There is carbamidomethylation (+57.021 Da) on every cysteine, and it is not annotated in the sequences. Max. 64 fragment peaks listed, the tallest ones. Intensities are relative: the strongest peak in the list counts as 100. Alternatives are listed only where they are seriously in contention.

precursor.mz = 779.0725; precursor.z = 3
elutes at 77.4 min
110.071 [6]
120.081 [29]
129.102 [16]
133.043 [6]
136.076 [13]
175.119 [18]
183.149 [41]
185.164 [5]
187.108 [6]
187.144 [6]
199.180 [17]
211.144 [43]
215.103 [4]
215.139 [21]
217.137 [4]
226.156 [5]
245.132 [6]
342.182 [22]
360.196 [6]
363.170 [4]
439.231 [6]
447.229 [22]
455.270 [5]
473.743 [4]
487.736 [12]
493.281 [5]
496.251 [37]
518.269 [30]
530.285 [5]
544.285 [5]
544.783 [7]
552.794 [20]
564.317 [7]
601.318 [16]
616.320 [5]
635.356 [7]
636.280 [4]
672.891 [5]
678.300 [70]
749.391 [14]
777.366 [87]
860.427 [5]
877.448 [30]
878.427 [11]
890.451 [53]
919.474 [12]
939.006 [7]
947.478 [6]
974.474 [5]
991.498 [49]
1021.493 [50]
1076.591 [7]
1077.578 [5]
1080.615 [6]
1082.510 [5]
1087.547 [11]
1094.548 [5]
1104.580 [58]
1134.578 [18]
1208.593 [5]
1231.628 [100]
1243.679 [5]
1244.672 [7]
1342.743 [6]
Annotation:
175.119: y1
360.196: y4
447.229: y5
518.269: y6
678.300: y7
777.366: y8
890.451: y9
1021.493: y10
1134.578: y11
1231.628: y12
616.320: y12 2+
493.281: b4
564.317: b5
635.356: b6
749.391: b7
877.448: b8
439.231: b8 2+
991.498: b9
496.251: b9 2+
1104.580: b10
552.794: b10 2+
601.318: b11 2+
860.427: b8-NH3
974.474: b9-NH3
487.736: b9-NH3 2+
1087.547: b10-NH3
544.285: b10-NH3 2+
199.180: a2
1076.591: a10
183.149: internal LP-CO
211.144: internal LP
217.137: internal LM-CO
245.132: internal LM
342.182: internal PLM
455.270: internal LPLM
110.071: immonium H
133.043: immonium C(cam)
Best match: LIEHAANQNLPLMIVCASGGAR
Confidence: almost certain, 99%
Modifications: only the fixed ones
Formula: C99H167N31O30S2
Precursor error: +0.9 ppm
Protein match: Acetyl-coenzyme A carboxylase carboxyl transferase subunit beta, chloroplastic (accD, Q2MI91)
Residues: 344-365
Observed mass: 2334.196 Da
Order not shown by the fragments: L1-H4, G19-A21

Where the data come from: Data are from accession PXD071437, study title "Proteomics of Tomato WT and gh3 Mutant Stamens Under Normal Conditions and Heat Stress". Organism(s): Solanum lycopersicum. Recorded for this sample: strain: Micro-Tom; material: stamens from 10 mm floral buds. Proteins were digested with trypsin. MS instrument: Q Exactive.